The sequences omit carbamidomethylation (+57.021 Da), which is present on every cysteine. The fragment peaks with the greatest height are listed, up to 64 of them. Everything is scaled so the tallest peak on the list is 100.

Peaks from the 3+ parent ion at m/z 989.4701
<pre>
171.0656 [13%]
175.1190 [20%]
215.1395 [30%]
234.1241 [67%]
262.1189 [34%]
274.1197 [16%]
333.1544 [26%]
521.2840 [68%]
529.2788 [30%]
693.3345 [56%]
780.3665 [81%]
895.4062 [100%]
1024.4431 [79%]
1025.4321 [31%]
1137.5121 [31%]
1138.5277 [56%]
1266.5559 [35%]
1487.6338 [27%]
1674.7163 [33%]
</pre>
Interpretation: NFATLIYDVAALTSGYEIEDSGDFAQR, good
PTMs: none; Share of listed intensity explained: 83%; Bonds covered: 11 of 26; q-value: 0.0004; Neutral mass: 2965.388 Da; Residues whose order the peaks leave open: N1-F2, T4-L12, T13-Y16, G22-D23, F24-Q26
Peak labels:
- 175.1190: y1
- 215.1395: int(TL)
- 234.1241: a2
- 262.1189: b2
- 333.1544: b3
- 521.2840: y4
- 529.2788: b5-H2O
- 693.3345: y6
- 780.3665: y7
- 895.4062: y8
- 1024.4431: y9
- 1137.5121: y10
- 1266.5559: y11
- 1674.7163: y15

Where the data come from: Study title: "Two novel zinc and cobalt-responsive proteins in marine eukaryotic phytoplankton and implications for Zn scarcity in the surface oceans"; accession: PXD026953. Proteins were proteolysed with trypsin. Instrument = Q Exactive.